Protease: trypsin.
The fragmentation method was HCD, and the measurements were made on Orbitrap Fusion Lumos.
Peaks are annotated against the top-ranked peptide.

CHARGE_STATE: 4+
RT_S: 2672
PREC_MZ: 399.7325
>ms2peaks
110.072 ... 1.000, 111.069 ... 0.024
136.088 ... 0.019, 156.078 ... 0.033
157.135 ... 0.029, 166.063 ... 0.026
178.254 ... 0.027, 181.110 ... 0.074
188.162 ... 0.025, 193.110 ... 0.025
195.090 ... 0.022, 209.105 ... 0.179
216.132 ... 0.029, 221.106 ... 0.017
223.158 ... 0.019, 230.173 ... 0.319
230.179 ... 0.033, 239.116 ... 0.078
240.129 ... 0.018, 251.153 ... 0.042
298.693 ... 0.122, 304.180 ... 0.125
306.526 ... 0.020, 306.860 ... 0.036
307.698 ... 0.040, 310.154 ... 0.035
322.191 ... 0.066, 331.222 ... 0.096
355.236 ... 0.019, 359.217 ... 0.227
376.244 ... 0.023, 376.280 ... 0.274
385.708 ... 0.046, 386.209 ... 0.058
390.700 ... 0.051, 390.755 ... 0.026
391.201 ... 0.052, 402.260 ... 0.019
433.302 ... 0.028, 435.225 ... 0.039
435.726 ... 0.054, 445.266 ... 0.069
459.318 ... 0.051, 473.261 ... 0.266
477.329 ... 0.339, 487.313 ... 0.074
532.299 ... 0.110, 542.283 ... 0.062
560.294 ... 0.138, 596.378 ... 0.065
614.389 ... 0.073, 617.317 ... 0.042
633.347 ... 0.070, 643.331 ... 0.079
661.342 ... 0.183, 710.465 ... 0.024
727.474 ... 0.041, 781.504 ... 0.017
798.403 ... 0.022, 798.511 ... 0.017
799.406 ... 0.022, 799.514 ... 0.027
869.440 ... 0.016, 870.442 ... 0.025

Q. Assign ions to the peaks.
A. y1 = 376.280 | y2 = 477.329 | y3 = 614.389 | y3++ = 307.698 | y4 = 727.474 | y5 = 798.511 | b1 = 359.217 | b2 = 473.261 | b3 = 560.294 | b4 = 661.342 | b5 = 798.403 | b6 = 869.440 | b6++ = 435.225 | y2-H2O = 459.318 | y3-H2O = 596.378 | y3-H2O++ = 298.693 | y4-H2O++ = 355.236 | y5-H2O++ = 390.755 | b3-H2O = 542.283 | b4-H2O = 643.331 | b5-H2O++ = 390.700 | a1 = 331.222 | a2 = 445.266 | a3 = 532.299 | a4 = 633.347 | internal HA-CO = 181.110 | internal HA = 209.105 | internal TH-H2O = 221.106 | internal LH-CO = 223.158 | internal TH = 239.116 | internal LH = 251.153 | internal THA = 310.154 | internal HAL = 322.191 | imm. H = 110.072 | intact tag = 230.173 | b5 M+1 = 799.406

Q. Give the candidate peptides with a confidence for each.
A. [TMT6plex]-ENSTHALHTK[TMT6plex] (very strong)

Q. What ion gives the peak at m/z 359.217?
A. The signal at m/z 359.217 corresponds to b1, namely the first residue (E), charge 1+.

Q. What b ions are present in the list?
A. b1, b2, b3, b4, b5 and b6.

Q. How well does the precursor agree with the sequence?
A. That is an error of +11.0 ppm, since the calculated m/z is 399.7281.